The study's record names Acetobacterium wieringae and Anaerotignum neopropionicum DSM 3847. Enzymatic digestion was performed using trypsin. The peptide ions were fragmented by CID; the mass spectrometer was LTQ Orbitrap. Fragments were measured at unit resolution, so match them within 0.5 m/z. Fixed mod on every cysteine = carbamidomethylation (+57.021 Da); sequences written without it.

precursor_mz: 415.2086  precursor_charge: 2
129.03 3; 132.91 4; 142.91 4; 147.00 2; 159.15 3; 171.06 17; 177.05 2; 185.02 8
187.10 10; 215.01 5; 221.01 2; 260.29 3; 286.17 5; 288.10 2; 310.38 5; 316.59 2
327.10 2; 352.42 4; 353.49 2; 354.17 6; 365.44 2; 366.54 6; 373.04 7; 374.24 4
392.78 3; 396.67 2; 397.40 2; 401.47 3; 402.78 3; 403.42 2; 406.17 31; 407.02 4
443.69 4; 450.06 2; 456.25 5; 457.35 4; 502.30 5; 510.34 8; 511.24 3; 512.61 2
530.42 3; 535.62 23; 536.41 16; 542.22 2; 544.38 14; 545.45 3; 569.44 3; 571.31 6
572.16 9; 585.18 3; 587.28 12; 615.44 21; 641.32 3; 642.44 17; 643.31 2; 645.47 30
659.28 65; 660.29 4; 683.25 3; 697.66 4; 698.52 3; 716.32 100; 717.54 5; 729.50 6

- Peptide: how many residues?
  The peptide has 7 residues.

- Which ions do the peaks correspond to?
  544.38: y4; 659.28: y5 +D; 716.32: y6 +G; 171.06: b2 +LG; 286.17: b3 +D; 683.25: b6 +SFY; 641.32: y5-H2O; 502.30: b5-H2O; 406.17: p-H2O^2; 545.45: y4 13C; 660.29: y5 13C

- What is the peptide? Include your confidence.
  LGDSFYK (0.99)

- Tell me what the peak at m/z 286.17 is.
  Peak at m/z 286.17, assigned b3: the first 3 residues (LGD), charge 1+.

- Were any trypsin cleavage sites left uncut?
  Zero missed sites.

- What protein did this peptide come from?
  Beta-lactamase superfamily domain protein (ACWI_28220, A0A1F2PFC3, Acetobacterium wieringae), residues 168 to 174.